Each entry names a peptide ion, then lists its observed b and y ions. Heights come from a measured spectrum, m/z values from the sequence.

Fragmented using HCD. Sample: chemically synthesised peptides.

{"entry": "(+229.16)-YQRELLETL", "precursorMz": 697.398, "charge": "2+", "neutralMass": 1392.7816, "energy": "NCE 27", "mzs": [132.10, 233.15, 362.19, 393.23, 403.72, 460.26, 516.81, 521.29, 581.33, 631.85, 677.39, 873.50, 919.52, 1001.56, 1032.60, 1161.65], "intensities": [70, 270, 80, 70, 90, 80, 160, 30, 999, 869, 30, 30, 30, 50, 50, 80], "ion": ["y1", "y2", "y3", "b1", "b4(2+)", "b5(2+)", "b6(2+)", "b2", "b7(2+)", "b8(2+)", "b3", "y7", "b5", "y8", "b6", "b7"]}

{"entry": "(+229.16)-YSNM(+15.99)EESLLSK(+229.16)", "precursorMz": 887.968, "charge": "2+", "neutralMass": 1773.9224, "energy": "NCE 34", "mzs": [376.28, 393.23, 463.31, 480.27, 576.39, 594.31, 689.48, 741.34, 776.51, 870.39, 905.55, 999.43, 1034.59, 1086.46, 1199.55, 1312.63, 1382.70], "intensities": [980, 807, 999, 365, 596, 423, 288, 77, 538, 77, 288, 96, 230, 77, 77, 77, 38], "ion": ["y1", "b1", "y2", "b2", "y3", "b3", "y4", "b4", "y5", "b5", "y6", "b6", "y7", "b7", "b8", "b9", "y10"]}

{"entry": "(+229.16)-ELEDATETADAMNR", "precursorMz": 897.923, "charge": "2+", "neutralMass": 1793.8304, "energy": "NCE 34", "mzs": [175.12, 289.16, 359.21, 420.20, 472.30, 491.24, 601.34, 606.27, 677.30, 716.37, 778.35, 787.40, 888.45, 907.39, 1008.44, 1017.49, 1079.48, 1118.54, 1189.58, 1194.51, 1304.61, 1323.55, 1375.64, 1436.63, 1620.73], "intensities": [260, 30, 360, 30, 140, 999, 190, 40, 50, 529, 130, 130, 120, 50, 100, 160, 340, 60, 40, 130, 320, 100, 60, 140, 40], "ion": ["y1", "y2", "b1", "y3", "b2", "y4", "b3", "y5", "y6", "b4", "y7", "b5", "b6", "y8", "y9", "b7", "y10", "b8", "b9", "y11", "b10", "y12", "b11", "y13", "b13"]}

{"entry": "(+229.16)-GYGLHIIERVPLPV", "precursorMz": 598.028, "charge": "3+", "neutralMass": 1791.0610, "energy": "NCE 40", "mzs": [215.14, 287.19, 379.21, 435.76, 450.26, 492.30, 507.28, 556.82, 620.36, 634.87, 680.45, 684.40, 732.93, 757.42, 789.47, 809.49, 870.50, 922.57, 983.59, 1035.66], "intensities": [919, 60, 440, 110, 80, 50, 480, 70, 999, 340, 140, 120, 190, 140, 100, 110, 50, 390, 40, 240], "ion": ["y2", "b1", "b5(2+)", "b6(2+)", "b2", "b7(2+)", "b3", "b8(2+)", "b4", "b9(2+)", "y6", "b10(2+)", "b11(2+)", "b5", "b12(2+)", "y7", "b6", "y8", "b7", "y9"]}

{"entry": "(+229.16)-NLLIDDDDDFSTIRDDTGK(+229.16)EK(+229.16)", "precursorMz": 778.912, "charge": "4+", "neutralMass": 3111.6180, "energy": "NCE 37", "mzs": [344.21, 376.28, 431.79, 457.30, 505.32, 510.83, 568.34, 570.38, 619.02, 625.85, 657.36, 683.47, 695.70, 734.04, 772.38, 798.49, 810.73, 848.42, 854.49, 886.12, 913.52, 928.02, 985.53, 989.48, 1028.55, 1043.05, 1047.00, 1100.56, 1143.57, 1215.59, 1258.60, 1272.13, 1328.67], "intensities": [370, 959, 40, 470, 90, 529, 260, 629, 999, 190, 460, 280, 340, 160, 320, 280, 150, 220, 150, 120, 200, 200, 500, 160, 190, 90, 230, 110, 140, 250, 330, 160, 110], "ion": ["b1", "y1", "y3(2+)", "b2", "y2", "y5(2+)", "y6(2+)", "b3", "y12(3+)", "y7(2+)", "y13(3+)", "b4", "y14(3+)", "y15(3+)", "y16(3+)", "b5", "y17(3+)", "y18(3+)", "y11(2+)", "y19(3+)", "b6", "y12(2+)", "y13(2+)", "b15(2+)", "b7", "y14(2+)", "b16(2+)", "y15(2+)", "b8", "y17(2+)", "b9", "y18(2+)", "y19(2+)"]}

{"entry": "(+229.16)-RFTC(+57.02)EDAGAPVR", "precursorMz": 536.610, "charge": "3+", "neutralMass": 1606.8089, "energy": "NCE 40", "mzs": [175.12, 186.12, 193.64, 267.17, 274.19, 317.70, 371.24, 386.27, 397.71, 442.28, 462.23, 499.30, 519.75, 533.34, 555.27, 570.34, 583.78, 619.30, 634.39, 667.82, 685.36, 717.36, 794.42, 814.41, 923.46, 974.44, 1038.49, 1075.48, 1109.52, 1166.55, 1222.55, 1237.58], "intensities": [819, 70, 140, 20, 60, 50, 320, 50, 60, 100, 110, 500, 919, 10, 230, 749, 999, 470, 50, 30, 320, 50, 10, 130, 30, 70, 90, 60, 10, 130, 50, 90], "ion": ["y1", "y3(2+)", "b1(2+)", "b2(2+)", "y2", "b3(2+)", "y3", "b1", "b4(2+)", "y4", "b5(2+)", "y5", "b6(2+)", "b2", "b7(2+)", "y6", "b8(2+)", "b9(2+)", "b3", "b10(2+)", "y7", "b11(2+)", "b4", "y8", "b5", "y9", "b6", "y10", "b7", "b8", "y11", "b9"]}

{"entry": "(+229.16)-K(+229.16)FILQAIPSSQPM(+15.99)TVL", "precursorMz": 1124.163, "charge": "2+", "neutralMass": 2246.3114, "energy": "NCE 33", "mzs": [231.17, 332.22, 479.25, 576.31, 587.43, 685.45, 704.36, 728.97, 734.50, 772.48, 836.51, 847.58, 958.56, 960.66, 975.48, 1009.08, 1058.62, 1088.72, 1159.76, 1272.84, 1456.93, 1543.96, 1672.02], "intensities": [20, 20, 30, 899, 200, 20, 20, 50, 130, 40, 170, 210, 30, 180, 150, 30, 10, 320, 699, 999, 30, 30, 80], "ion": ["y2", "y3", "y4", "y5", "b1", "b8(2+)", "y6", "b9(2+)", "b2", "b10(2+)", "b11(2+)", "b3", "b13(2+)", "b4", "y9", "b14(2+)", "b15(2+)", "b5", "b6", "b7", "b9", "b10", "b11"]}